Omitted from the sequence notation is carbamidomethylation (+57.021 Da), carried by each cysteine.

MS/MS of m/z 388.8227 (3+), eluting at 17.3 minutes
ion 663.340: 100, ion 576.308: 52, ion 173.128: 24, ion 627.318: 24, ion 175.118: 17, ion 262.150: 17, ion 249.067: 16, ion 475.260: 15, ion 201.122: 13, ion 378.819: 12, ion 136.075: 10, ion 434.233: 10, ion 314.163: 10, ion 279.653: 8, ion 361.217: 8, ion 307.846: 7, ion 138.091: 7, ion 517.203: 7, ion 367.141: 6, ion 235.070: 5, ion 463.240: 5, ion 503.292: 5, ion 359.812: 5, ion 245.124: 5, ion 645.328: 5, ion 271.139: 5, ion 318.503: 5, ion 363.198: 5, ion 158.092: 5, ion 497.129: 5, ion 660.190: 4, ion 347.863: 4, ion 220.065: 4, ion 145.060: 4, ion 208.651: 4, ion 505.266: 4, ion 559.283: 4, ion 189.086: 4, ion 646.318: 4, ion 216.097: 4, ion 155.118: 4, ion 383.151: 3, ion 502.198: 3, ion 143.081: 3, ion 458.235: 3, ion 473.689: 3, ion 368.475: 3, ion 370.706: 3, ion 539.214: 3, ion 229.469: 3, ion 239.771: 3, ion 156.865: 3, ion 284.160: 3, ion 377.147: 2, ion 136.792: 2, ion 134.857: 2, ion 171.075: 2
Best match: SGGQEYAATSR with a calcium ion in place of two protons (+37.947 Da); the site is not settled
Probability: 90%
Other candidates: none
Source protein: Copper resistance protein CopC/CopD (NVIE_014300, A0A060HK45); Organism: Nitrososphaera viennensis; Neutral mass: 1163.446 Da
What each peak is:
ion	m/z
y1	175.12
y2	262.15
y3	363.20
y4	434.23
y5	505.27
y10^2+	539.21
y10^3+	359.81
b2	145.06
b5	497.13
b6	660.19
y1-NH3	158.09
y2-NH3	245.12
parent-NH3^3+	383.15
immonium Y	136.08

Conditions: The sample was sourced from Nitrososphaera viennensis EN76. Experimental condition: strain: EN76; material: membrane protein complex (ammonia monooxygenase band); treatment: DSSO cross-linking; medium: freshwater medium with ammonium chloride and pyruvate, continuous culture; extract: DDM membrane extract, BN-PAGE band 7. Proteins were digested with trypsin. Run on Q Exactive HF, fragmented with HCD.